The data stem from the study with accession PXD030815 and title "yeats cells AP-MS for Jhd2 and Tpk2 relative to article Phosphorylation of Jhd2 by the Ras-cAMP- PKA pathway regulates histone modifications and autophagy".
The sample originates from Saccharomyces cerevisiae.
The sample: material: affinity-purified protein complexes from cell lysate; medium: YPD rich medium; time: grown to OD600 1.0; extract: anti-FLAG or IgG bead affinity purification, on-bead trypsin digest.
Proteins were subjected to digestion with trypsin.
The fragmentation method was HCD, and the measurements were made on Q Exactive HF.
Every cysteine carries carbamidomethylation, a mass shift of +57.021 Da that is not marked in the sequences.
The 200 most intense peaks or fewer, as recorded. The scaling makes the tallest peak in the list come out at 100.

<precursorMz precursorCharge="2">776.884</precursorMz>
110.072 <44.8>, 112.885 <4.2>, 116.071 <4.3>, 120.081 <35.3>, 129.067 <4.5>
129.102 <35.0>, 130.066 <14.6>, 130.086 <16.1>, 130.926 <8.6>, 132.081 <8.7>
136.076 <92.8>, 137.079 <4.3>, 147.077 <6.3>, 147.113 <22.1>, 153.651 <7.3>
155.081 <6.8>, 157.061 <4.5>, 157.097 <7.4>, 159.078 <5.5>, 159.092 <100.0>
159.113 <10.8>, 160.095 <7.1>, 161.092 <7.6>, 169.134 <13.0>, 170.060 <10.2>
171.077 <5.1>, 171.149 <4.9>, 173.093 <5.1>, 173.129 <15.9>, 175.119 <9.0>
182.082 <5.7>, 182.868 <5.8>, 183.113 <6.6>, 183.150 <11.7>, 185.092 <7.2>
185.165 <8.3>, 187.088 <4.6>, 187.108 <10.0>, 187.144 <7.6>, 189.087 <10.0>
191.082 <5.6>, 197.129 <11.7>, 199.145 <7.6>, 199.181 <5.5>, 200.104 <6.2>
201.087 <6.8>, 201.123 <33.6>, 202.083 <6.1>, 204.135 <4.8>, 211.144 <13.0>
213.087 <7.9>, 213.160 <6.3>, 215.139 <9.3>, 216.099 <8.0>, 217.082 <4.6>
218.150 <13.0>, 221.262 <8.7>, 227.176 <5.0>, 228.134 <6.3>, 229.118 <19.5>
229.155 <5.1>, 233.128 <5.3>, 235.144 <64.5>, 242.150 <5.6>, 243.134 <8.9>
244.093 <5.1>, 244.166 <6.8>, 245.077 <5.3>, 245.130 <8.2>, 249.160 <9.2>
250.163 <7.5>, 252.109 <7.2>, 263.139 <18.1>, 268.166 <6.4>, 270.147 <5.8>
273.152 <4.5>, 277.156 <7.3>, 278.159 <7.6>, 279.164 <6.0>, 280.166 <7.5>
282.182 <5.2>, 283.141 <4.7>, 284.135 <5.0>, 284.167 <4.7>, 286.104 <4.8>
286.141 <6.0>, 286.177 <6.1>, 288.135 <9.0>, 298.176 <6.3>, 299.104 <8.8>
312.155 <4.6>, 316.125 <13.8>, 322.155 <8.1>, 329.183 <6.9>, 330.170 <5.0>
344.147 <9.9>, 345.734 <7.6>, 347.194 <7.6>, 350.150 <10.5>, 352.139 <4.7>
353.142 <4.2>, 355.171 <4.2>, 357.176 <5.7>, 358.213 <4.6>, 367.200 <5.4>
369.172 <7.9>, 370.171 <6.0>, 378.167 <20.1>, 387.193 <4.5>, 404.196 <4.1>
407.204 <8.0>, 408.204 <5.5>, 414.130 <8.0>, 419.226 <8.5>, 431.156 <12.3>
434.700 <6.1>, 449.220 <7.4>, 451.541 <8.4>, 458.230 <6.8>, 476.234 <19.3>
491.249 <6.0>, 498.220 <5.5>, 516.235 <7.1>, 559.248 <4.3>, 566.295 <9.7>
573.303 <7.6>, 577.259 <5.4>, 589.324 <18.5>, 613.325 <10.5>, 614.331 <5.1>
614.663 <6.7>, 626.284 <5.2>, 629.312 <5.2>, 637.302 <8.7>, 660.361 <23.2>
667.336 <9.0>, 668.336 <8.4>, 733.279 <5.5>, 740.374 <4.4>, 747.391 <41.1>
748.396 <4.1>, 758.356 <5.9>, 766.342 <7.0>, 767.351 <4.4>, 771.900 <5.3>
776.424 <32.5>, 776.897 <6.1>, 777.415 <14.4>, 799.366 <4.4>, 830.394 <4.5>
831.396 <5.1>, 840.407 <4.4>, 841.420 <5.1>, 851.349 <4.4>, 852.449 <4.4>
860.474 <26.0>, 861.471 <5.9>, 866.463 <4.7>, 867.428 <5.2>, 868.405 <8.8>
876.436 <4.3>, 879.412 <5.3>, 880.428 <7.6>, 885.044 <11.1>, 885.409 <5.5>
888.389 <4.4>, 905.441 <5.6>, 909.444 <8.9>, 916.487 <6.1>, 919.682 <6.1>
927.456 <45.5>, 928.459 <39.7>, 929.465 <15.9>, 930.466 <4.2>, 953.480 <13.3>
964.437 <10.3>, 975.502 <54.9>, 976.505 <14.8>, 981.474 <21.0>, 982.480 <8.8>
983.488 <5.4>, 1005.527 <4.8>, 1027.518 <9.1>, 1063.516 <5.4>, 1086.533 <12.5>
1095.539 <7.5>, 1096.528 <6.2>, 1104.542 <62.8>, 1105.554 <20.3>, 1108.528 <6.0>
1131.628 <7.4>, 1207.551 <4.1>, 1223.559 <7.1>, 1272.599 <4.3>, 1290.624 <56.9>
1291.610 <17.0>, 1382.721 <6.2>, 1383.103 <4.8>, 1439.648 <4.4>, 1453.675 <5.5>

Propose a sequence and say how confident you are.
{"VYWEDLSAIEEAK": "90%"}

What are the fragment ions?
ion	m/z
imm W	159.092
imm Y	136.076
a2	235.144
y10	1104.542
y11	1290.624
y9	975.502
y7	747.391
y1-H2O	129.102
y2-NH3	201.123
y8	860.474
y6	660.361
y1	147.113
y10+i	1105.554
int DL	229.118
y4	476.234
y5	589.324
b2	263.139
y1-NH3	130.086
y9+i	976.505
y2	218.150
y10-H2O	1086.533
int WED	431.156
int YW	350.150
b8	964.437
int IE-CO	215.139
int IE	243.134
y11-NH3^2	637.302
b2-H2O	245.130
int YW-CO	322.155
y3	347.194
b3	449.220
imm W+i	160.095
y3-H2O	329.183
int EA	201.087
y4-H2O	458.230
y8+i	861.471
int SA	159.078
y12	1453.675
int ED	245.077
int EA-CO	173.093
y3-NH3	330.170
int ED-CO	217.082
y11-H2O	1272.599
imm Y+i	137.079
y7+i	748.396